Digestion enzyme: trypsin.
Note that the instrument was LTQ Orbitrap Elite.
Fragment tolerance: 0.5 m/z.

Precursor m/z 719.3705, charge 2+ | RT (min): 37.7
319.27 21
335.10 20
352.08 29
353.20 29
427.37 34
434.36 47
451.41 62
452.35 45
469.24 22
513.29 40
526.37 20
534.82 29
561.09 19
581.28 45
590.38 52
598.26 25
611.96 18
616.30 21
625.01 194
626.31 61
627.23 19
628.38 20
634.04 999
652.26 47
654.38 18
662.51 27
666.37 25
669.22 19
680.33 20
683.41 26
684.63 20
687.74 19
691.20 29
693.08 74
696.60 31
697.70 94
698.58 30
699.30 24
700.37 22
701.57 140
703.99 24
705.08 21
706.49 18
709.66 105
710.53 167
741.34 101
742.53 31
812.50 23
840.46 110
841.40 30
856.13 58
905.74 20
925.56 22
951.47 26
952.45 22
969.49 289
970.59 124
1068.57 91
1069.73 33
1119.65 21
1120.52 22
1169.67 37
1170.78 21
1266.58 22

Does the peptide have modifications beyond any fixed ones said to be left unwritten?
Yes; carbamidomethylation on H10.

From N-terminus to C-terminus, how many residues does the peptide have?
Length: 13 residues.

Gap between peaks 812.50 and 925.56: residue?
It works out to 113.06, which fits leucine or isoleucine (L/I) (residue mass 113.08).

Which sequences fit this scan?
GNPTVEVDLH(+57.02)TAK
Match confidence: good

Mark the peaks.
319.27 [y3], 352.08 [b4-H2O], 469.24 [b5], 513.29 [y4], 534.82 [y9^2+], 581.28 [b6-NH3], 598.26 [b6], 625.01 [y11-H2O^2+], 626.31 [y5], 627.23 [y5 M+1], 634.04 [y11^2+], 680.33 [b7-NH3], 710.53 [parent-H2O^2+], 741.34 [y6], 742.53 [y6 M+1], 812.50 [b8], 840.46 [y7], 841.40 [y7 M+1], 925.56 [b9], 951.47 [y8-H2O], 969.49 [y8], 970.59 [y8 M+1], 1068.57 [y9], 1069.73 [y9 M+1], 1119.65 [b10], 1169.67 [y10], 1170.78 [y10 M+1], 1266.58 [y11]

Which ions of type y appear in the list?
y3, y4, y5, y6, y7, y8, y9, y10 and y11.